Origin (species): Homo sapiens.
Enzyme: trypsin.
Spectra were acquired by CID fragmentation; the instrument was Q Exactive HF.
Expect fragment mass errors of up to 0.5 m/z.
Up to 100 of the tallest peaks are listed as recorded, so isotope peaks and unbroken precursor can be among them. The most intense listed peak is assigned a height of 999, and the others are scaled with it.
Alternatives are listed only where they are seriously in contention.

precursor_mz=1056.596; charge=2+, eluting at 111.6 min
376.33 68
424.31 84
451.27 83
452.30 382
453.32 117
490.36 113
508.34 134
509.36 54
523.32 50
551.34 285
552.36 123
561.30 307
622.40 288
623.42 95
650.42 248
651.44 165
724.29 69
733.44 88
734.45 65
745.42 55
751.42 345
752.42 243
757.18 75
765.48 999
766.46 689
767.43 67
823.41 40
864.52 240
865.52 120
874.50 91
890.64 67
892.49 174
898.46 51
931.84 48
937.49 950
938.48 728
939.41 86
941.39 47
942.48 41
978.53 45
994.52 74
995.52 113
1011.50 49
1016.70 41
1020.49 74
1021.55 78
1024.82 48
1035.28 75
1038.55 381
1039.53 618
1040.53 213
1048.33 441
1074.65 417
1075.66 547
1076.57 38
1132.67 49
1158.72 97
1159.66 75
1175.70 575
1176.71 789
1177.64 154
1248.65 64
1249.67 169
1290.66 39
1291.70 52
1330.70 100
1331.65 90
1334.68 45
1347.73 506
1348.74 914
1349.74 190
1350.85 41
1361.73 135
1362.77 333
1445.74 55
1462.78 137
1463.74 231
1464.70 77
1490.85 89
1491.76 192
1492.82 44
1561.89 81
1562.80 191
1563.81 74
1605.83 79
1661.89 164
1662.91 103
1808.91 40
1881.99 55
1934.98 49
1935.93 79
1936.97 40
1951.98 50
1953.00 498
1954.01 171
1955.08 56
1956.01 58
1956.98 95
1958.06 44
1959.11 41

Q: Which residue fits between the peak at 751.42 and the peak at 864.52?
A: The peaks are 113.10 apart, matching leucine or isoleucine (L/I) with residue mass 113.08.

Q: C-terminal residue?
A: It is lysine (K).

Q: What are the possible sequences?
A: [TMTpro]-FVVDGDTPLIENGK[TMTpro] (confidence 99%)

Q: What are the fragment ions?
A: 424.31 = a1, 451.27 = y1, 452.30 = b1, 453.32 = b1 isotope, 490.36 = y2-H2O, 508.34 = y2, 509.36 = y2 isotope, 523.32 = a2, 551.34 = b2, 552.36 = b2 isotope, 622.40 = y3 or a3, 650.42 = b3, 733.44 = y4-H2O, 751.42 = y4, 765.48 = b4, 864.52 = y5, 865.52 = y5 isotope, 937.49 = b6, 938.48 = b6 isotope, 1020.49 = b7-H2O, 1021.55 = b7-NH3, 1038.55 = b7, 1074.65 = y7, 1158.72 = y8-NH3, 1159.66 = y8-NH3 isotope, 1175.70 = y8, 1248.65 = b9, 1290.66 = y9, 1330.70 = y10-NH3, 1331.65 = y10-NH3 isotope, 1347.73 = y10, 1361.73 = b10, 1445.74 = y11-NH3, 1462.78 = y11, 1490.85 = b11, 1561.89 = y12, 1661.89 = b13, 1662.91 = b13 isotope

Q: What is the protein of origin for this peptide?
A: Unconventional myosin-Id (MYO1D, O94832), residues 282 to 295.